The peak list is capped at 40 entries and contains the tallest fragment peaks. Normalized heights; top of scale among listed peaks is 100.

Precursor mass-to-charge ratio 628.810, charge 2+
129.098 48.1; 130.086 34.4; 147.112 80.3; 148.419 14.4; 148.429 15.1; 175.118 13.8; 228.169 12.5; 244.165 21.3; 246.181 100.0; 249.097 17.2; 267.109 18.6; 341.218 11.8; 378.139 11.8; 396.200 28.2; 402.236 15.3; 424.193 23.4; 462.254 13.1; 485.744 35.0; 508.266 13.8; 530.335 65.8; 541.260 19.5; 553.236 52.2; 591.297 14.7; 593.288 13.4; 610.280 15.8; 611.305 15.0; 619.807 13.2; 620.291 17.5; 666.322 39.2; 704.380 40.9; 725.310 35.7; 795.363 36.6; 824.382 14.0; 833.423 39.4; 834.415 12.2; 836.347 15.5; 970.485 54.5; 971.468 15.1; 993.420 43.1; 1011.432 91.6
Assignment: ASQHELETDVK
Probability: 0.99
Modified residues: none | Elemental formula: C52H85N15O21 | Calculated monoisotopic mass: 1255.6044 Da | Matched intensity: 70% | Bond coverage: 8 of 10 | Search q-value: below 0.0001 | Protein match: Tektin (g.23911, A0A1B6GN08) | Observed mass: 1255.605 Da | Stretches of unproven order: S2-Q3, T8-D9
Fragment matches:
129.098 48.1 "unassigned"; 130.086 34.4 "y1-NH3"; 147.112 80.3 "y1"; 148.419 14.4 "unassigned"; 148.429 15.1 "unassigned"; 175.118 13.8 "unassigned"; 228.169 12.5 "y2-H2O"; 244.165 21.3 "unassigned"; 246.181 100.0 "y2"; 249.097 17.2 "internal HE-H2O"; 267.109 18.6 "internal HE"; 341.218 11.8 "unassigned"; 378.139 11.8 "unassigned"; 396.200 28.2 "a4"; 402.236 15.3 "unassigned"; 424.193 23.4 "b4"; 462.254 13.1 "y4"; 485.744 35.0 "y8(2+)"; 508.266 13.8 "unassigned"; 530.335 65.8 "unassigned"; 541.260 19.5 "y9-NH3(2+)"; 553.236 52.2 "b5"; 591.297 14.7 "y5"; 593.288 13.4 "y10(2+)"; 610.280 15.8 "unassigned"; 611.305 15.0 "unassigned"; 619.807 13.2 "parent-H2O(2+)"; 620.291 17.5 "parent-NH3(2+)"; 666.322 39.2 "b6"; 704.380 40.9 "y6"; 725.310 35.7 "unassigned"; 795.363 36.6 "b7"; 824.382 14.0 "unassigned"; 833.423 39.4 "y7"; 834.415 12.2 "unassigned"; 836.347 15.5 "unassigned"; 970.485 54.5 "y8"; 971.468 15.1 "unassigned"; 993.420 43.1 "b9-H2O"; 1011.432 91.6 "b9"

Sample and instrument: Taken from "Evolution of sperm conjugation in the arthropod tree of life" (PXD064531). Sample details: organism: Cuerna striata; material: spermatostyles (pooled from several males); extract: SDS-PAGE gel slice, in-gel tryptic digest; fraction: gel slice 2. The protease used was trypsin. Data were collected on Orbitrap Fusion Lumos.